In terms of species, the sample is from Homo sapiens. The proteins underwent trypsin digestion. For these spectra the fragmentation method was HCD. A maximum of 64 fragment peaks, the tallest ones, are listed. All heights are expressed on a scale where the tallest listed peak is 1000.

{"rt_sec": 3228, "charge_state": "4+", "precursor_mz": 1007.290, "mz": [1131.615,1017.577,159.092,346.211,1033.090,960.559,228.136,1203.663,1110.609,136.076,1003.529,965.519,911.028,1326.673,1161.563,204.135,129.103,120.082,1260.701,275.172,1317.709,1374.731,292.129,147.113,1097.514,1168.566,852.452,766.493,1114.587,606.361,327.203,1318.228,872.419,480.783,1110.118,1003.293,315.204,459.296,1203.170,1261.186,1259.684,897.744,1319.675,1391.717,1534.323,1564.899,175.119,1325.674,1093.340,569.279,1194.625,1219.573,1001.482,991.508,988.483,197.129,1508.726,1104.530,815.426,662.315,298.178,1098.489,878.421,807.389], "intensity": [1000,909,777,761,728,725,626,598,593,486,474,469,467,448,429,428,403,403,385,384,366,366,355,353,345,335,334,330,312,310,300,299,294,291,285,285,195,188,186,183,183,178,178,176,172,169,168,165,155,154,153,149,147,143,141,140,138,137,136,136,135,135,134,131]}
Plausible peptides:
* LNVAIVRPSIVGASWKEPFPGWIDN(deam)FNGPSGLFIAAGK - 0.95
Chemical formula: C190H285N47O50; Theoretical neutral mass: 4025.1203 Da; Bond coverage: 19 of 37; Species: Homo sapiens; Measured neutral mass: 4025.131 Da; Residues the ladder does not order: L1-N2, A4-R7, P8-I10, V11-E17, P18-F19, P20-G21, D24-N25, P29-L32
Peaks accounted for: {"y1": 147.113, "y2": 204.135, "y3": 275.172, "y4": 346.211, "y5": 459.296, "y6": 606.361, "y10": 960.559, "y10 2+": 480.783, "y11": 1017.577, "y12": 1131.615, "y15": 1508.726, "y28 3+": 988.483, "b2": 228.136, "b3": 327.203, "b7": 766.493, "b17 2+": 911.028, "b19 2+": 1033.090, "b21 2+": 1110.118, "b22 2+": 1203.170, "b23 2+": 1259.684, "b25 2+": 1374.731, "y1-H2O": 129.103, "y12-NH3": 1114.587, "b22-NH3 2+": 1194.625, "internal PSI": 298.178, "imm. F": 120.082, "imm. W": 159.092}